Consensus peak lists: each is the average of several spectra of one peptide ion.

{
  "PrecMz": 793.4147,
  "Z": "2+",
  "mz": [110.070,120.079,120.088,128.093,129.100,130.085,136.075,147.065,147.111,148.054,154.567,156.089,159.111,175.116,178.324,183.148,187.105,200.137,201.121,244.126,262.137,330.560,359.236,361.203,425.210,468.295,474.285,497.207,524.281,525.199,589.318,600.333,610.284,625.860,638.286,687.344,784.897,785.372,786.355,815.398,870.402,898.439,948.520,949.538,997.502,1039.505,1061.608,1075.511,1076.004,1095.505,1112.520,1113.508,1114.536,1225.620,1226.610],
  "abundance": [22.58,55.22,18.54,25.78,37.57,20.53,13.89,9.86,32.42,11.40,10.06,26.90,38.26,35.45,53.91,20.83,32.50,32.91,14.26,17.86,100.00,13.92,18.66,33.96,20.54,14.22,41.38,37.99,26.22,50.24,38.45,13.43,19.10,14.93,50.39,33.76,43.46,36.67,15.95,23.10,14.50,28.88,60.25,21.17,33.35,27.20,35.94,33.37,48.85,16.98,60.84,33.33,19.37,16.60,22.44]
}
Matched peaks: 147.11 (y1), 262.14 (y2), 361.20 (y3), 474.29 (y4), 589.32 (y5), 948.52 (y8), 1061.61 (y9), 525.20 (b5), 638.29 (b6), 898.44 (b8), 997.50 (b9), 1112.52 (b10), 1225.62 (b11), 129.10 (y1-H2O), 130.09 (y1-NH3), 244.13 (y2-H2O), 1095.51 (b10-NH3), 497.21 (a5), 610.28 (a6), 784.90 (prec-NH3++), 110.07 (imm. H), 120.08 (imm. F), 949.54 (y8 M+1), 1113.51 (b10 M+1), 1226.61 (b11 M+1)
Sequence: GTDNHLFLVDLVDK [secure]
Modified residues: none | Formula: C71H112N18O23 | Calculated monoisotopic mass: 1584.8148 Da | Explained intensity: 56% | Protein's organism: Escherichia coli | Order not shown by the fragments: G1-H5, F7-L8

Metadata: The sample was obtained from Escherichia coli. Method used for fragmentation: HCD.